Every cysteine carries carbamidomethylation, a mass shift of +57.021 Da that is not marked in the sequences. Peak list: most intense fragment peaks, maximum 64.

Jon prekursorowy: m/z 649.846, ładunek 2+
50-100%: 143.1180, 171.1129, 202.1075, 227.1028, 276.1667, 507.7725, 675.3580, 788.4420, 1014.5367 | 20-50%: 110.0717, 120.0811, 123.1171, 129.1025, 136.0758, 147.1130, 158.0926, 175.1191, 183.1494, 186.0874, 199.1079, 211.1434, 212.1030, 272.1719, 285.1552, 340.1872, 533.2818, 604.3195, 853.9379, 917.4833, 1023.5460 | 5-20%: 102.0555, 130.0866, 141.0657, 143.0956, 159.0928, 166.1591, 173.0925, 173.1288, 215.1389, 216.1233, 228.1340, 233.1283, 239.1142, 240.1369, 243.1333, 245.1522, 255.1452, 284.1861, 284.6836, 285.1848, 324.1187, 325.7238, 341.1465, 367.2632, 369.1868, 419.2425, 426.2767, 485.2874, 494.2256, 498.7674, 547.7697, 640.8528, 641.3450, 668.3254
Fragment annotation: y1 at 175.1191, y2 at 272.1719, y3 at 419.2425, y4 at 533.2818, y5 at 604.3195, y6 at 675.3580, y7 at 788.4420, y8 at 917.4833, y9 at 1014.5367, y9++ at 507.7725, b2 at 171.1129, b3 at 285.1552, y1-NH3 at 158.0926, y2-NH3 at 255.1452, y9-H2O++ at 498.7674, b5-NH3 at 494.2256, a2 at 143.1180, int(AN) at 186.0874, int(PE-CO) at 199.1079, int(NP) at 212.1030, int(EL-CO) at 215.1389, int(PE) at 227.1028, int(LN) at 228.1340, int(EL) at 243.1333, int(PEL) at 340.1872, int(NPE) at 341.1465, E immonium at 102.0555, F immonium at 120.0811
First choice: GLNPELAANFPR
Confidence in the match: secure
PTMs: none
Elemental formula: C58H91N17O17
Monoisotopic mass: 1297.6779 Da
Share of listed intensity explained: 59%
Bonds covered: 10 of 11
Protein match: Phosphoadenylyl-sulfate reductase (Thioredoxin) (Esi_0274_0029, D7FUM6)
Location: 47-58
Peptide ends: one end was not made by the enzyme
Order not fixed by the main ion series: G1-L2

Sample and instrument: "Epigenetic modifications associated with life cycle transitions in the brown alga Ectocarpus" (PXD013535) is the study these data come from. Derived from Ectocarpus siliculosus. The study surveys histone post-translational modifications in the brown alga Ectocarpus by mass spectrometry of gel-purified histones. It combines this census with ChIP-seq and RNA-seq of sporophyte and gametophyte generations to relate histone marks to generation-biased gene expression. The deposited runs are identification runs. Conditions of this sample: strain: Ec32; material: histones from isolated nuclei; extract: acid-extracted histones, SDS-PAGE gel band, protease digest. For digestion, trypsin was used. For these measurements the instrument was Q Exactive HF-X and fragmentation was done by HCD.